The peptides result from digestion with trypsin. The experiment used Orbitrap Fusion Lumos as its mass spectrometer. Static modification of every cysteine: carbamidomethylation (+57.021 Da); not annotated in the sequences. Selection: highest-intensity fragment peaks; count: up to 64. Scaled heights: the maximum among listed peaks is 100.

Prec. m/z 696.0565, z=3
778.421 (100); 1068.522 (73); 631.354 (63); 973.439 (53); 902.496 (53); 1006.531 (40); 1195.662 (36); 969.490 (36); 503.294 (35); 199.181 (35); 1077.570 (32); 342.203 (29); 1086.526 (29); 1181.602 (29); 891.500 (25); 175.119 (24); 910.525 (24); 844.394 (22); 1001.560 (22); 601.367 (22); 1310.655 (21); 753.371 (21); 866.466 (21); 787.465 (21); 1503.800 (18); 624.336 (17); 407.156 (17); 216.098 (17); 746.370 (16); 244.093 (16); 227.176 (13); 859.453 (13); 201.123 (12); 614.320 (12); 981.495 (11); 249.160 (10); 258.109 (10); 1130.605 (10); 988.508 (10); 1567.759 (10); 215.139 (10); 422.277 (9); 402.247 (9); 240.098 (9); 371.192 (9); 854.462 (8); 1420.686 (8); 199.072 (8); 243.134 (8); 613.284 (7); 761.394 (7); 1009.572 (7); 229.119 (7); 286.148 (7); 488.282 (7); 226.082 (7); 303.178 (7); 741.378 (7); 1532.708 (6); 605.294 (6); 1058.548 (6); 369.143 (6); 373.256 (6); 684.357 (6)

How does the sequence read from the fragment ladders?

The precursor is at m/z 696.0565, its charge is 3+, and its neutral mass is 2085.148 Da.

y ions read from the C-terminal end; the starting point is water plus a proton (19.018):
y1 175.119: +156.101 = R
y2 303.178: +128.059 = Q
y3 402.247: +99.069 = V
y4 503.294: +101.047 = T
y5 631.354: +128.060 = Q
y6 778.421: +147.067 = F
y7 891.500: +113.079 = L/I
y8 1006.531: +115.031 = D
y9 1077.570: +71.039 = A
From the final y ion to the whole peptide (MH+): 1008.58 = an open gap

Starting from a proton (1.007), the b series reads from the N-terminus:
b2 227.176: +226.169 = perhaps L/I + L/I
b3 342.203: +115.027 = D
b? 910.525: +568.322 = an open gap
b? 1195.662: +285.137 = a gap (could be E + R, or V + W, in either order)

The complement of y 1077.570 lies 99.07 from b 910.525: V

Combined: [gap 226.169]D[gap 568.322]VADLFQTVQR. These steps give only the mass of each gap. I and L are not distinguished.

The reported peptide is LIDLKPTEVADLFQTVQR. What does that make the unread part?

LI weighs 226.168, for the gap of 226.169.
LKPTE weighs 568.322, for the gap of 568.322.
Total: 2085.147 Da calculated, 2085.148 Da from the precursor.

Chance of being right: 0.99
Ion assignments:
  175.12 y1
  199.18 a2
  201.12 internal-TV
  227.18 b2
  229.12 internal-ID
  286.15 y2-NH3
  303.18 y2
  342.20 b3
  402.25 y3
  503.29 y4
  613.28 internal-PTEVAD
  614.32 y5-NH3
  631.35 y5
  761.39 y6-NH3
  778.42 y6
  891.50 y7
  910.53 b8
  1006.53 y8
  1077.57 y9
  1195.66 b11